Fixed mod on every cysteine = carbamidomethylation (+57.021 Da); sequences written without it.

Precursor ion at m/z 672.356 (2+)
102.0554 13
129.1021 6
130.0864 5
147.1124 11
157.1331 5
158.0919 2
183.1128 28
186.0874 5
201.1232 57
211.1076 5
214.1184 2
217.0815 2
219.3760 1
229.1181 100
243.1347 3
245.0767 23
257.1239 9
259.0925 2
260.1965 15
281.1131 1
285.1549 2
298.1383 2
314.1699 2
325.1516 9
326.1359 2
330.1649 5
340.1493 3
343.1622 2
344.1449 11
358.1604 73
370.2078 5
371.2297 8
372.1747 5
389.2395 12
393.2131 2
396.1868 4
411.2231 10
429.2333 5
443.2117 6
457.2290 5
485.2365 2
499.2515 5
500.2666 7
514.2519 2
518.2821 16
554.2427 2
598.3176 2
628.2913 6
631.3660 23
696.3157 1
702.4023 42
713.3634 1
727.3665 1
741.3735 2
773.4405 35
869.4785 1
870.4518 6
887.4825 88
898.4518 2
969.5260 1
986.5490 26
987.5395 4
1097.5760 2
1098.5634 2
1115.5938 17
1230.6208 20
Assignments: 102.0554 imm. E, 129.1021 y(1)-H2O, 130.0864 y(1)-NH3, 147.1124 y(1), 158.0919 int. NA-CO, 186.0874 int. NA, 201.1232 a(2), 211.1076 b(2)-H2O, 214.1184 int. VN, 217.0815 int. DE-CO, 229.1181 b(2), 243.1347 int. LE, 245.0767 int. DE, 257.1239 int. NAA, 259.0925 int. EE, 260.1965 y(2), 285.1549 int. VNA, 314.1699 int. ALE, 325.1516 int. EVN-H2O, 326.1359 int. DEV-H2O, 330.1649 a(3), 340.1493 b(3)-H2O, 343.1622 int. EVN, 344.1449 int. DEV, 358.1604 b(3), 370.2078 int. NAAL, 371.2297 y(3)-H2O, 372.1747 int. LEE, 389.2395 y(3), 429.2333 a(4), 443.2117 int. ALEE, 457.2290 b(4), 500.2666 y(4)-H2O, 518.2821 y(4), 554.2427 b(5)-NH3, 631.3660 y(5), 696.3157 b(7)-NH3, 702.4023 y(6), 773.4405 y(7), 869.4785 y(8)-H2O, 870.4518 y(8)-NH3, 887.4825 y(8), 969.5260 y(9)-NH3, 986.5490 y(9), 1097.5760 y(10)-H2O, 1098.5634 y(10)-NH3, 1115.5938 y(10), 1230.6208 y(11)
Peptide: LDEVNAALEELK 0.99
PTMs: none
Formula: C58H98N14O22
Matched intensity: 90%
Cleavages seen: 11 of 11
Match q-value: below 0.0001
Source protein: NAD-dependent alcohol dehydrogenase (adh2, A0A060HK42)
Observed mass: 1342.697 Da

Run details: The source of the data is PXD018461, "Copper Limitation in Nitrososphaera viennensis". Organism: Nitrososphaera viennensis EN76. Conditions of this sample: strain: EN76; material: cells; treatment: copper limitation (TETA chelator); time: 13 days; extract: TRIzol protein extract. Cleavage enzyme: trypsin. These spectra were measured on Q Exactive Plus. Where isotope peaks gave a fragment's charge, it was converted to its singly charged m/z.